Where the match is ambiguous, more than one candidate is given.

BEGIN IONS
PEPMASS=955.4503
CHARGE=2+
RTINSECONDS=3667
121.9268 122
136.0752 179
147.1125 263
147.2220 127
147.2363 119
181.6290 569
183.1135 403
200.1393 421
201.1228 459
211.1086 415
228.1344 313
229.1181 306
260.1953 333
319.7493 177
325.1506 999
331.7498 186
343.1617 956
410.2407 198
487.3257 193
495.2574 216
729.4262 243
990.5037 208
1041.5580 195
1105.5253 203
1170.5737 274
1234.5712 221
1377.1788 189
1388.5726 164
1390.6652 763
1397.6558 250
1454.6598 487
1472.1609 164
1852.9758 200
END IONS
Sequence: EVNIGYEDM[Oxidation]NNQQVLK [0.99]
Mods: oxidation on M9
Calculated monoisotopic mass: 1908.8887 Da
Precursor mass error: -1.4 ppm
Intensity explained: 71%
Bonds covered: 10 of 15
Neutral mass: 1908.886 Da
Order not shown by the fragments: E1-V2, G5-Y6, M9-N10, N11-Q12, Q13-V14
Fragment annotation: imm. Y at 136.08; y1 at 147.11; internal-NI-CO at 200.14; a2 at 201.12; b2-H2O at 211.11; internal-NI at 228.13; b2 at 229.12; y2 at 260.20; b3-H2O at 325.15; b3 at 343.16; y4 at 487.33; b5-H2O at 495.26; y6 at 729.43; y8 at 990.50; y9 at 1105.53; y10-CH4SO at 1170.57; y10 at 1234.57; y12-CH4SO at 1390.67; y12 at 1454.66

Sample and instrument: The analysed material came from Arabidopsis thaliana. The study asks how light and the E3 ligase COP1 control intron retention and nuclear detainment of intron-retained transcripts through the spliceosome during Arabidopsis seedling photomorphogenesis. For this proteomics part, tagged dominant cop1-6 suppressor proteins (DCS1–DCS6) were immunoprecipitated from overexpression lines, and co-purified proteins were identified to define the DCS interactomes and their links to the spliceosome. Recorded for this sample: genotype: DCS1 overexpression (YFP tag); treatment: immunoprecipitation bait DCS1 (YFP tag). The proteins were cleaved with trypsin. How were the spectra acquired? On Orbitrap Fusion, using HCD.